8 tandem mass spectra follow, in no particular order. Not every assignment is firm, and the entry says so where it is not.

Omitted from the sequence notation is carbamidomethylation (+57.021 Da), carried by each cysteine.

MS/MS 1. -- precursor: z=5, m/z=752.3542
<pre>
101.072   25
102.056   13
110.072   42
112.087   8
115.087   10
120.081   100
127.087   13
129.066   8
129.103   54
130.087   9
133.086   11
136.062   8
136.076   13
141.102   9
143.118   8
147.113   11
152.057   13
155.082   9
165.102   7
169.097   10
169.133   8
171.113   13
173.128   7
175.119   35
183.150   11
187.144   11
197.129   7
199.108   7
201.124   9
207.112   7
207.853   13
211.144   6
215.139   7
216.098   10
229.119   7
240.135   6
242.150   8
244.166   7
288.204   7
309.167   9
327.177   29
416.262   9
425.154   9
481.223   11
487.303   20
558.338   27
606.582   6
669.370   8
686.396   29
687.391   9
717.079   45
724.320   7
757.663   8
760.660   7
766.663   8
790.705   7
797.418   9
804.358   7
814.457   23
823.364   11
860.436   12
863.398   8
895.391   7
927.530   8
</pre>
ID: RST[Phospho]PDDSRPQSHASQHSQSQLGFSQLQQAAQLR as its M+1 isotope
Match confidence: 15%
Competing matches: RST[Phospho]PDDSRPQSHASQHSQSQ[Deamidated]LGFSQLQQAAQLR 15%; RST[Phospho]PDDSRPQSHASQ[Deamidated]HSQSQLGFSQLQQAAQLR 15%; RST[Phospho]PDDSRPQSHASQHSQ[Deamidated]SQLGFSQLQQAAQLR 10%
Deamidation and a 13C precursor both add about 1 Da.
Interpreted peaks for the leading candidate:
175.119 → y1
288.204 → y2
416.262 → y3
487.303 → y4
558.338 → y5
686.396 → y6
814.457 → y7
425.154 → b3
766.663 → b20(3+)
804.358 → b21(3+)
823.364 → b22(3+)
669.370 → y6-17
327.177 → b3-98
143.118 → internal LG-28
171.113 → internal LG
216.098 → internal QS
242.150 → internal QL
101.072 → immonium Q
110.072 → immonium H
112.087 → immonium R-17
120.081 → immonium F

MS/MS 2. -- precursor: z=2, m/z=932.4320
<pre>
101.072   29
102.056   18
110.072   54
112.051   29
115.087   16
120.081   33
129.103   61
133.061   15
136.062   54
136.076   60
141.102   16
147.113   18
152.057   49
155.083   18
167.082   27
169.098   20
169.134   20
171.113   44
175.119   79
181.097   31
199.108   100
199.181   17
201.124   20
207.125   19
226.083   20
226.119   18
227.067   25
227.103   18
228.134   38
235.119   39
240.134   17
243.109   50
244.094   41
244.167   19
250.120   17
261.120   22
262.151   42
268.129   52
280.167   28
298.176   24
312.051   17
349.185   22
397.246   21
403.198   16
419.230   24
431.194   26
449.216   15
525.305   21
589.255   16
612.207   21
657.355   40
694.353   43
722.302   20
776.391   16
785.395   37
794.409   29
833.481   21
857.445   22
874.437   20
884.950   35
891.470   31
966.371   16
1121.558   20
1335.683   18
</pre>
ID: TPS[Phospho]YTITEPHPTVVQN
Match confidence: 80%
Competing matches: TPSYT[Phospho]ITEPHPTVVQN 10%; T[Phospho]PSYTITEPHPTVVQN 10%
The doubt is over which residue is modified.
Interpreted peaks for the leading candidate:
133.061 → y1
261.120 → y2
657.355 → y6
794.409 → y7
891.470 → y8
1121.558 → y10
1335.683 → y12
199.108 → b2
243.109 → y2-18
244.094 → y2-17
874.437 → y8-17
181.097 → b2-18
268.129 → b3-98
431.194 → b4-98
612.207 → b5-18
171.113 → a2
280.167 → internal PTV-18
298.176 → internal PTV
397.246 → internal PTVV
525.305 → internal PTVVQ
101.072 → immonium Q
102.056 → immonium E
110.072 → immonium H
136.076 → immonium Y

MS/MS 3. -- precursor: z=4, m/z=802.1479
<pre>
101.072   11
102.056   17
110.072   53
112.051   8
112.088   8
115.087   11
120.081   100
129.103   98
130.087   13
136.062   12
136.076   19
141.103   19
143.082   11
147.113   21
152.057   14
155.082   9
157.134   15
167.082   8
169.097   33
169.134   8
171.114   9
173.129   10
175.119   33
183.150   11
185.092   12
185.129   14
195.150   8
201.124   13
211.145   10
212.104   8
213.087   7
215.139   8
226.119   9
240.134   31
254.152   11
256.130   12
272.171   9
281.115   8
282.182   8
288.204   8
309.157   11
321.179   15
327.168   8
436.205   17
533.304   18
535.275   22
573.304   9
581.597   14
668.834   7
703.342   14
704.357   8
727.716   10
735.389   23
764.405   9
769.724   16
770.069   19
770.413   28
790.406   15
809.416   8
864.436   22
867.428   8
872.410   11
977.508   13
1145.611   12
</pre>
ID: EKS[Phospho]PPGYHDGRPVIM[Oxidation]VLSPAIESIVDSSK as its M+1 isotope
Match confidence: 50%
Competing matches: EKSPPGYHDGRPVIM[Oxidation]VLS[Phospho]PAIESIVDSSK as its M+1 isotope 30%; EKSPPGY[Phospho]HDGRPVIM[Oxidation]VLSPAIESIVDSSK as its M+1 isotope 10%
The doubt is over which residue is modified.
Interpreted peaks for the leading candidate:
147.113 → y1
321.179 → y3
436.205 → y4
535.275 → y5
735.389 → y7
864.436 → y8
977.508 → y9
1145.611 → y11
573.304 → y11(2+)
129.103 → y1-18
130.087 → y1-17
240.134 → b2-18
327.168 → b3-98
102.056 → a1
256.130 → internal SPA
282.182 → internal PAI
110.072 → immonium H
112.088 → immonium R-17
136.076 → immonium Y

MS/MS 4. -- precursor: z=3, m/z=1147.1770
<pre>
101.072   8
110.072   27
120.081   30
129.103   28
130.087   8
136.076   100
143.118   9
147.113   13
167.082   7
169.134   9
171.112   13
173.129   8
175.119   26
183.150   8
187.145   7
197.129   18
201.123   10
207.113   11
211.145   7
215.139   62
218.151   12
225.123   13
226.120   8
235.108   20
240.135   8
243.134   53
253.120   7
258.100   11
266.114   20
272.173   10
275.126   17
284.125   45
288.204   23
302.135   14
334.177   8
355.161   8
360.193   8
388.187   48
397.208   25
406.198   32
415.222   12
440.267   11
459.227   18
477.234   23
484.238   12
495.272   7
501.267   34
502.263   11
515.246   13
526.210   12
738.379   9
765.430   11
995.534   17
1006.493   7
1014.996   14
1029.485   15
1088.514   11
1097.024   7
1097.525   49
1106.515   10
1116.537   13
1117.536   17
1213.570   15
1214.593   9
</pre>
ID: ELYAVATDEDGFPNHDLNDLDTRPAS[Phospho]PGEAK as its M+2 isotope
Match confidence: 85%
Competing matches: nothing close
Interpreted peaks:
147.113 → y1
218.151 → y2
501.267 → y5
243.134 → b2
406.198 → b3
477.234 → b4
129.103 → y1-18
130.087 → y1-17
201.123 → y2-17
484.238 → y5-17
738.379 → y8-98
995.534 → y10-98
1014.996 → y19-98(2+)
225.123 → b2-18
388.187 → b3-18
459.227 → b4-18
215.139 → a2
143.118 → internal AV-28
171.112 → internal AV
207.113 → internal YA-28
235.108 → internal YA
266.114 → internal PGE-18
284.125 → internal PGE
334.177 → internal YAV
355.161 → internal PGEA
110.072 → immonium H
120.081 → immonium F
136.076 → immonium Y

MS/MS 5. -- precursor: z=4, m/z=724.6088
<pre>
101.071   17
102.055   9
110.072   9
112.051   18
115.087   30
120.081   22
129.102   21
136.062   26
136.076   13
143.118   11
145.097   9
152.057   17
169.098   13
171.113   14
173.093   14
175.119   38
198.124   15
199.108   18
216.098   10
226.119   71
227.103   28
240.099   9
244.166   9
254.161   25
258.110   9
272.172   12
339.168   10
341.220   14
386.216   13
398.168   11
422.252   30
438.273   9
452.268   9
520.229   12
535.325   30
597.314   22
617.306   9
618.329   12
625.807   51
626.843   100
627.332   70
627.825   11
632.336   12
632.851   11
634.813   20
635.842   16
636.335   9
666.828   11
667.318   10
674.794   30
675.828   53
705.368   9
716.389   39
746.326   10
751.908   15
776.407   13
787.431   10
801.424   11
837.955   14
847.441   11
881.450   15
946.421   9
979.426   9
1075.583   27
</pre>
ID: RPS[Phospho]VPEQAPTPEPQPQPEVQSPPPPK as its M+1 isotope
Match confidence: 90%
Competing matches: nothing close
Interpreted peaks:
244.166 → y2
341.220 → y3
171.113 → y3(2+)
438.273 → y4
535.325 → y5
1075.583 → y10
254.161 → b2
520.229 → b4
746.326 → b6
129.102 → y1-18
422.252 → b4-98
776.407 → b7-98
847.441 → b8-98
101.071 → immonium Q
102.055 → immonium E

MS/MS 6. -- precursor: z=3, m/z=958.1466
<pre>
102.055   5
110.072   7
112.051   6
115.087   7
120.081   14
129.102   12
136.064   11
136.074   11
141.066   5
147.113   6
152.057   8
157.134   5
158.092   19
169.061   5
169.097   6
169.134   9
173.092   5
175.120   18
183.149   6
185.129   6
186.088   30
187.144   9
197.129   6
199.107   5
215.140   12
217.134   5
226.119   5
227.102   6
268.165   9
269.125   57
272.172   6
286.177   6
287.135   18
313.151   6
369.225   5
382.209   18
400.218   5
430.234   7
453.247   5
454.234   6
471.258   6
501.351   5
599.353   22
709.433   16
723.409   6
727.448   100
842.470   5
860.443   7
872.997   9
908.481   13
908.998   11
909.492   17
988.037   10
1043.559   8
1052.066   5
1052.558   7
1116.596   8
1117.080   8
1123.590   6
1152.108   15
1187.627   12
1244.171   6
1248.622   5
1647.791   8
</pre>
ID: NATLAAEQTEGLERPPS[Phospho]AIDPEVVRK as its M+1 isotope
Match confidence: 95%
Competing matches: nothing close
Interpreted peaks:
147.113 → y1
501.351 → y4
727.448 → y6
842.470 → y7
186.088 → b2
287.135 → b3
400.218 → b4
471.258 → b5
129.102 → y1-18
709.433 → y6-18
723.409 → y13-98(2+)
872.997 → y16-98(2+)
988.037 → y18-98(2+)
1052.066 → y19-98(2+)
1116.596 → y20-98(2+)
1152.108 → y21-98(2+)
1187.627 → y22-98(2+)
1244.171 → y23-98(2+)
169.061 → b2-17
269.125 → b3-18
382.209 → b4-18
453.247 → b5-18
454.234 → b5-17
158.092 → a2
157.134 → internal LA-28
173.092 → internal AT
185.129 → internal LA
187.144 → internal TL-28
197.129 → internal TL-18
199.107 → internal PE-28
215.140 → internal TL
227.102 → internal PE
268.165 → internal ATL-18
286.177 → internal ATL
102.055 → immonium E

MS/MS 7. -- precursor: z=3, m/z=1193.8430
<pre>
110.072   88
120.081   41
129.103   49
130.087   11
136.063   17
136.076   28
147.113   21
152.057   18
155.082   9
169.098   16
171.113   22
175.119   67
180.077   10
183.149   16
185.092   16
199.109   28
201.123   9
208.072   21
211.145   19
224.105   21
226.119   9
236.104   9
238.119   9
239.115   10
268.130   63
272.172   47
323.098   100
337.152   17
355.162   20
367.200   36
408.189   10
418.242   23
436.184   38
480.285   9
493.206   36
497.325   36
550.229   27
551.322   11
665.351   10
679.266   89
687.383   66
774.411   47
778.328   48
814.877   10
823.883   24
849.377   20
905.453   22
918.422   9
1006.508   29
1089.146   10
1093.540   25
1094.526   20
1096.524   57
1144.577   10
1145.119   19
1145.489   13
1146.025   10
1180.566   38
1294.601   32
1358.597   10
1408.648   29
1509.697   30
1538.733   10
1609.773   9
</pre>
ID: TPSS[Phospho]PSLNHDFFSDMSTHTNNSSTMSPTAGSVR as its M+2 isotope
Match confidence: 40%
Competing matches: TPS[Phospho]SPSLNHDFFSDMSTHTNNSSTMSPTAGSVR as its M+2 isotope 25%; TPSSPS[Phospho]LNHDFFSDMSTHTNNSSTMSPTAGSVR as its M+2 isotope 5%; T[Phospho]PSSPSLNHDFFSDMSTHTNNSSTMSPTAGSVR as its M+2 isotope 5%
The doubt is over which residue is modified.
Interpreted peaks for the leading candidate:
175.119 → y1
418.242 → y4
687.383 → y7
774.411 → y8
905.453 → y9
1006.508 → y10
1093.540 → y11
1180.566 → y12
1294.601 → y13
1408.648 → y14
1509.697 → y15
823.883 → y16(2+)
199.109 → b2
814.877 → y16-18(2+)
268.130 → b3-18
355.162 → b4-98
171.113 → a2
185.092 → internal PS
201.123 → internal SL
239.115 → internal TH
110.072 → immonium H
120.081 → immonium F

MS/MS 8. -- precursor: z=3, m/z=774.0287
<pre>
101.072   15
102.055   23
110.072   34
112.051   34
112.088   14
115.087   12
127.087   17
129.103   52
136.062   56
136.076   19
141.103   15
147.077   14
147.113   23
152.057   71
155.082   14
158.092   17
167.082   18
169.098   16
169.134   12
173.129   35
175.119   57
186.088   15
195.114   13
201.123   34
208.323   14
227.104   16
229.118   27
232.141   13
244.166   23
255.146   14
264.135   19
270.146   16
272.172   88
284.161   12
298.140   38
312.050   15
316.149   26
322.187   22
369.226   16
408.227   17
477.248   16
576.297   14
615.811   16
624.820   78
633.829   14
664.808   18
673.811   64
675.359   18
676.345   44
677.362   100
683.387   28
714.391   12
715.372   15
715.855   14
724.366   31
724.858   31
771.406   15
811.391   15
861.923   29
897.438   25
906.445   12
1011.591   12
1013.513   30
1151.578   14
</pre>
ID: LDSLATGGRPGS[Phospho]N[Deamidated]GGQGPSGAGIGR
Match confidence: 75%
Competing matches: nothing close
Interpreted peaks:
175.119 → y1
232.141 → y2
714.391 → y8
771.406 → y9
1013.513 → y12
229.118 → b2
316.149 → b3
715.372 → b8
158.092 → y1-17
811.391 → y19-98(2+)
861.923 → y20-98(2+)
897.438 → y21-98(2+)
298.140 → b3-18
201.123 → a2
186.088 → internal GAG
101.072 → immonium Q
112.088 → immonium R-17

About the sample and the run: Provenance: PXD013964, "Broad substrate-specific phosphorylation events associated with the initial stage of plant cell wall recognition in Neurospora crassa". Source organism: Neurospora crassa. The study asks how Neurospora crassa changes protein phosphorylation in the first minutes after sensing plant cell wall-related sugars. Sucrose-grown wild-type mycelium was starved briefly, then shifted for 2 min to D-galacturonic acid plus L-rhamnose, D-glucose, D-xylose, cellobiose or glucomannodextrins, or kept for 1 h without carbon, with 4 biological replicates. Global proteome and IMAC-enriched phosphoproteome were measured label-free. Cleavage enzyme: trypsin. Note that the instrument was Q Exactive.